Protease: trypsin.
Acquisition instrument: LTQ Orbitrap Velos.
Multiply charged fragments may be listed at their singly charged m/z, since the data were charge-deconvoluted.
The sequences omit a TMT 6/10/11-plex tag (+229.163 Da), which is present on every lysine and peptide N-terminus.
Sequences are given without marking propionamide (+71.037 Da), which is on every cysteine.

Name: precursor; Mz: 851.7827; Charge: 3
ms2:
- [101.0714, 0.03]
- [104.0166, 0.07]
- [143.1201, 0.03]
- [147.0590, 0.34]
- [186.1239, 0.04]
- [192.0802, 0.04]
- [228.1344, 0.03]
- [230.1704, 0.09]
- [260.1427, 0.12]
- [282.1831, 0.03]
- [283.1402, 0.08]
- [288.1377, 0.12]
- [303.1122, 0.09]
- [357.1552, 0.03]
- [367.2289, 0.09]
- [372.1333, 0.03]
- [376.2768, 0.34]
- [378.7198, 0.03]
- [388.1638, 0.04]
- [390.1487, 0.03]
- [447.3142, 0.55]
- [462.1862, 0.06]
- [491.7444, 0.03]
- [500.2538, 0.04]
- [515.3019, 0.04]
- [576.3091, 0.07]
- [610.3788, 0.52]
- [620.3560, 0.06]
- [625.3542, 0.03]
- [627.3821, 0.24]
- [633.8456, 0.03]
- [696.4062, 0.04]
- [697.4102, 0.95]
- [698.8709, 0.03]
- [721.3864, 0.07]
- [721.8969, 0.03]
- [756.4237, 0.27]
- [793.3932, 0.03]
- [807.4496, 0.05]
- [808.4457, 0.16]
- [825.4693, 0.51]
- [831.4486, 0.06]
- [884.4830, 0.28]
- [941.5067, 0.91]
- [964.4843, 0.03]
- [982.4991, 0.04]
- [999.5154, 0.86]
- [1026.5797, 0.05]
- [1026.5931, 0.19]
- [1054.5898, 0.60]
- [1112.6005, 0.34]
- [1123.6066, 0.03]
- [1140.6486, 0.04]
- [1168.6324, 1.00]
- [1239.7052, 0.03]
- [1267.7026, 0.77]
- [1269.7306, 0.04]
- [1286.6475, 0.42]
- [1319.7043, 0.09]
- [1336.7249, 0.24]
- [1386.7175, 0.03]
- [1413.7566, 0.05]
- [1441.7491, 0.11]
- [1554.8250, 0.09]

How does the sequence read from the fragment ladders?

Converting the precursor at m/z 851.7827 (3+) to neutral mass gives 2552.326 Da.

The y series goes from the C-terminus, and its starting value is water plus a proton (19.018):
y1 376.2768: +357.2590 = K(+229.16)
y2 447.3142: +71.0374 = A
y3 610.3788: +163.0646 = Y
y4 697.4102: +87.0314 = S
y5 825.4693: +128.0591 = Q
y6 999.5154: +174.0461 = C(+71.04)
y7 1112.6005: +113.0851 = L/I
y8 1286.6475: +174.0470 = C(+71.04)
MH+ minus the last y ion: 1266.69 = an unresolved gap

For the b series, read from the N-terminus and start from a proton (1.007):
b1 367.2289: +366.2216 = H with the terminal +229.16
b3 627.3821: +260.1532 = tentatively F + L/I, order unknown
b4 756.4237: +129.0416 = E
b5 884.4830: +128.0593 = Q
b6 941.5067: +57.0237 = G
b7 1054.5898: +113.0831 = L/I
b8 1168.6324: +114.0426 = N
b9 1267.7026: +99.0702 = V
b10 1441.7491: +174.0465 = C(+71.04)
b11 1554.8250: +113.0759 = L/I

Reading, N- to C-terminus: H[260.1532 Da]EQGLNVCLCQSYAK (unresolved stretches are given as masses). Mass does not tell L from I, so L stands for either.

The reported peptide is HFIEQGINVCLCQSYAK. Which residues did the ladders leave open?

FI weighs 260.152, for the gap of 260.1532.
Calculated mass 2552.329 Da; observed 2552.326 Da.

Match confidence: very strong
Peaks accounted for: {"y1": 376.2768, "y2": 447.3142, "y3": 610.3788, "y4": 697.4102, "y5": 825.4693, "y6": 999.5154, "y7": 1112.6005, "y8": 1286.6475, "b1": 367.2289, "b3": 627.3821, "b4": 756.4237, "b4^2": 378.7198, "b5": 884.4830, "b6": 941.5067, "b7": 1054.5898, "b8": 1168.6324, "b9": 1267.7026, "b10": 1441.7491, "b11": 1554.8250, "y5-17": 808.4457, "y6-17^2": 491.7444, "b8-17^2": 576.3091, "b9-18^2": 625.3542, "a7": 1026.5931, "a9": 1239.7052, "a10": 1413.7566, "internal IN": 228.1344, "internal CL-28": 260.1427, "internal CL": 288.1377, "internal CQ": 303.1122, "internal NVC": 388.1638, "internal CLC": 462.1862, "immonium Q": 101.0714, "cleaved tag": 230.1704}